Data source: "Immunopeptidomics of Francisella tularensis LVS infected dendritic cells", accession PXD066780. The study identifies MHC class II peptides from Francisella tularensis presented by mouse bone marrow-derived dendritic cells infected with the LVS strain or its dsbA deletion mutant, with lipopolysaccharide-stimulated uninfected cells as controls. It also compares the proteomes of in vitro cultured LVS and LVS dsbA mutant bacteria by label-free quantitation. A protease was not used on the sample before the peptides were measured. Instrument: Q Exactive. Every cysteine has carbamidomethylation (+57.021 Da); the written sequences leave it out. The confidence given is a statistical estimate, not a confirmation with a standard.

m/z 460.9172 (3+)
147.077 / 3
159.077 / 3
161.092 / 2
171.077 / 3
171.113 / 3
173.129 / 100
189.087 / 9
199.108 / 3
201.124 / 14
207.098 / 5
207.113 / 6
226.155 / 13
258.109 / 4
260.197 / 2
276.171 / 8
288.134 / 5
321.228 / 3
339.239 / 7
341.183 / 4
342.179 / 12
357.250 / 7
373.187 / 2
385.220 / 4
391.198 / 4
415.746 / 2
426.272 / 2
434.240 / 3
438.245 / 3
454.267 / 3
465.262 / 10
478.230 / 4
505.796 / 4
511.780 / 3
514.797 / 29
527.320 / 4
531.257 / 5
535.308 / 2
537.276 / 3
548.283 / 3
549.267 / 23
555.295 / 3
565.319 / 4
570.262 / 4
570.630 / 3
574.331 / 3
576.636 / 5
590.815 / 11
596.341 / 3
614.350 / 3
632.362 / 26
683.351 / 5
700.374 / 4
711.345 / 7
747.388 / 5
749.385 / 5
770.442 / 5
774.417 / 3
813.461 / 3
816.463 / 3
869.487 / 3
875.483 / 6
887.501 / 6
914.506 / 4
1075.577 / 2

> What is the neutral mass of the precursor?
1379.730 Da, calculated as (m/z − 1.00728) × 3.

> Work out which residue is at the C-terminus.
S, serine.

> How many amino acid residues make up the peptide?
Its length is 13 residues.

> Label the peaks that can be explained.
mz,ion
159.08,AS internal
173.13,a2
189.09,y2-H2O
201.12,b2
207.10,y2
226.16,PK internal
276.17,FK internal
339.24,PKI internal
341.18,b4-H2O
391.20,FKD internal
426.27,PKIS internal
434.24,ASFK internal
438.25,y8++
454.27,DPKI internal
478.23,SFKD internal
511.78,y9++
527.32,PKIST internal
535.31,y5
555.30,y10++
590.82,y11++
614.35,y6-H2O
632.36,y6
747.39,y7
749.39,b7
875.48,y8

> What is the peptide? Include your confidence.
#1 SIASFKDPKISTS - very strong

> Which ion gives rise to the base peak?
That peak, m/z 173.129, is a2: the first 2 residues (SI), charge 1+, minus CO.